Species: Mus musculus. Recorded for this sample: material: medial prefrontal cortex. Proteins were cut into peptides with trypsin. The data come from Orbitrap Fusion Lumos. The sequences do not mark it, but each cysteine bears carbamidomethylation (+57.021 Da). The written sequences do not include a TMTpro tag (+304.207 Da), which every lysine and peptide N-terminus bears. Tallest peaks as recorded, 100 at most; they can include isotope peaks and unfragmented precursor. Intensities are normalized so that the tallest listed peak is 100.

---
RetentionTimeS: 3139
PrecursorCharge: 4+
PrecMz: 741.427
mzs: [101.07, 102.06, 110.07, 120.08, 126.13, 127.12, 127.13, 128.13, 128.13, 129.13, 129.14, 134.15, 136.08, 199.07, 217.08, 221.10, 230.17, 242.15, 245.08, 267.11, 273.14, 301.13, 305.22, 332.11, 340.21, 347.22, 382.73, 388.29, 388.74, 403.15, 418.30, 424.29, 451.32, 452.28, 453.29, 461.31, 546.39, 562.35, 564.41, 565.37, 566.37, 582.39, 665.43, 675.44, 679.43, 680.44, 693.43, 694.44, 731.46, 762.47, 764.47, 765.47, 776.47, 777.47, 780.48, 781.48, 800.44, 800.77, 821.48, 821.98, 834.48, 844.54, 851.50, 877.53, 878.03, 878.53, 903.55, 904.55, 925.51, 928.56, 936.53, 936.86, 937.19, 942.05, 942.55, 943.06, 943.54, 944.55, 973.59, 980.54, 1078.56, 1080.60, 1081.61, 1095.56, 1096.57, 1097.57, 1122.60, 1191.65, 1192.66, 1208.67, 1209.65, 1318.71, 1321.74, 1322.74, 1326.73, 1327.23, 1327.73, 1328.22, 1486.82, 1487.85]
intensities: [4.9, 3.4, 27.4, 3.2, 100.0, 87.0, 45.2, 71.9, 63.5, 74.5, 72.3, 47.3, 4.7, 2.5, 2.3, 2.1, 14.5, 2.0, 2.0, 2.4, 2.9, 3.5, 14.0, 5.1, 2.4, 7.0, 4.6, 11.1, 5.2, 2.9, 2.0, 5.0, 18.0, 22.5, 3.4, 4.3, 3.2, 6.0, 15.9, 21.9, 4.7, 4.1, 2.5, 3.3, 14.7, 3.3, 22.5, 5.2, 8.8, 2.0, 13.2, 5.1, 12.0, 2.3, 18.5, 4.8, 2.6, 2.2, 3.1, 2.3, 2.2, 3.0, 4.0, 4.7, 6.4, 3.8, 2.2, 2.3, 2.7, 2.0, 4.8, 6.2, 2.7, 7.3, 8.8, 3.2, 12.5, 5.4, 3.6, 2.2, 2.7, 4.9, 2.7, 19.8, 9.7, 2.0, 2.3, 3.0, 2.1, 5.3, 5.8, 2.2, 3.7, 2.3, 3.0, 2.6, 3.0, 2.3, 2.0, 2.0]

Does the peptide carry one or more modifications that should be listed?
No modifications to list.

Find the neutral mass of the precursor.
First m/z − 1.00728, then × 4: 2961.679 Da.

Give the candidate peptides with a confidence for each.
FLQASEDLLKEHYTDLK
Chance of being right: 99%
Also possible: n/a

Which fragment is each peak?
imm Q (101.07); imm E (102.06); imm H (110.07); imm F (120.08); reporter (126.13); reporter (127.12); reporter (127.13); reporter (128.13); reporter (128.13); reporter (129.13); reporter (129.14); reporter (134.15); imm Y (136.08); internal SE-18 (199.07); internal SE (217.08); internal LQ (242.15); internal ED (245.08); internal EH (267.11); internal HY-28 (273.14); internal HY (301.13); whole tag (305.22); internal SED (332.11); internal ASED (403.15); a1 (424.29); y1 (451.32); b1 (452.28); b1 iso1 (453.29); y2-18 (546.39); internal KE (562.35); y2 (564.41); b2 (565.37); b2 iso1 (566.37); a3 (665.43); internal LKE (675.44); y3 (679.43); y3 iso1 (680.44); b3 (693.43); y4-18 (762.47); b4 (764.47); b4 iso1 (765.47); y4 (780.48); y4 iso1 (781.48); b15(3+) (800.44); b15(3+) iso1 (800.77); y8(2+) (821.48); y8(2+) iso1 (821.98); b5-17 (834.48); b5 (851.50); b10(2+) (877.53); y9(2+) (878.03); y9(2+) iso1 (878.53); b11(2+) (942.05); b11(2+) iso1 (942.55); b11(2+) iso2 (943.06); y5 (943.54); y5 iso1 (944.55); b6 (980.54); y6 (1080.60); y6 iso1 (1081.61); b7 (1095.56); b7 iso1 (1096.57); b7 iso2 (1097.57); y7-18 (1191.65); y7-18 iso1 (1192.66); b8 (1208.67); y7 (1209.65); b9 (1321.74); b9 iso1 (1322.74)

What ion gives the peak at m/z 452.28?
That peak, m/z 452.28, is b1: the first residue (F), charge 1+.